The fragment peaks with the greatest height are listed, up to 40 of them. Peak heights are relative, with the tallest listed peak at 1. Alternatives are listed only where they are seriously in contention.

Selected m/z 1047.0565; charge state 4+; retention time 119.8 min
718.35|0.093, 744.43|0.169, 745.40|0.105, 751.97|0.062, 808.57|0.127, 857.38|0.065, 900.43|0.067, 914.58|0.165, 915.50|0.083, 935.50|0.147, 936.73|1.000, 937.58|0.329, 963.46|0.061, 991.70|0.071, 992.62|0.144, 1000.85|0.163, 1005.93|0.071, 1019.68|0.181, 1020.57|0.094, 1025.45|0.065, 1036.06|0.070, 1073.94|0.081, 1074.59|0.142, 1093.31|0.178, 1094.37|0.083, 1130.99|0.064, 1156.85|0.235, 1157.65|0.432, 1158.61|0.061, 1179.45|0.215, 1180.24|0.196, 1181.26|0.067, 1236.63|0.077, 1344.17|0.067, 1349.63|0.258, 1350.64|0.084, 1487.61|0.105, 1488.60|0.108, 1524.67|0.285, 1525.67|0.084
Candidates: {"[TMT6plex]-FILDGWHEMEPENPLFQ[Deamidated]PSPSMNNLVAQK[TMT6plex]K[TMT6plex]": "very low, 30%", "[TMT6plex]-FILDGWHEMEPEN[Deamidated]PLFQPSPSMNNLVAQK[TMT6plex]K[TMT6plex]": "very low, 25%", "[TMT6plex]-FILDGWHEMEPENPLFQPSPSMNN[Deamidated]LVAQK[TMT6plex]K[TMT6plex]": "very low, 10%", "[TMT6plex]-FILDGWHEMEPENPLFQPSPSMN[Deamidated]NLVAQK[TMT6plex]K[TMT6plex]": "very low, 10%"}
The doubt is over which residue is modified.
Fragment ions for the leading candidate:
718.35|0.093 <b4>, 744.43|0.169 <b10(2+)>, 745.40|0.105 <n/a>, 751.97|0.062 <n/a>, 808.57|0.127 <n/a>, 857.38|0.065 <b12(2+)>, 900.43|0.067 <y20(3+)>, 914.58|0.165 <b13(2+) or y4-H2O>, 915.50|0.083 <n/a>, 935.50|0.147 <n/a>, 936.73|1.000 <y13(2+)>, 937.58|0.329 <n/a>, 963.46|0.061 <n/a>, 991.70|0.071 <n/a>, 992.62|0.144 <n/a>, 1000.85|0.163 <n/a>, 1005.93|0.071 <n/a>, 1019.68|0.181 <b15(2+)>, 1020.57|0.094 <n/a>, 1025.45|0.065 <n/a>, 1036.06|0.070 <n/a>, 1073.94|0.081 <n/a>, 1074.59|0.142 <y15(2+)>, 1093.31|0.178 <b16(2+)>, 1094.37|0.083 <n/a>, 1130.99|0.064 <y16(2+)>, 1156.85|0.235 <y26(3+)>, 1157.65|0.432 <b17(2+)>, 1158.61|0.061 <n/a>, 1179.45|0.215 <n/a>, 1180.24|0.196 <n/a>, 1181.26|0.067 <n/a>, 1236.63|0.077 <y18(2+)>, 1344.17|0.067 <n/a>, 1349.63|0.258 <y20(2+)>, 1350.64|0.084 <n/a>, 1487.61|0.105 <b10>, 1488.60|0.108 <b10 13C>, 1524.67|0.285 <n/a>, 1525.67|0.084 <n/a>

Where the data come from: Species sampled: Mus musculus. enzyme=trypsin. MS instrument: LTQ Orbitrap Velos | fragmentation: CID. MS2 resolution: low (0.5 m/z tolerance).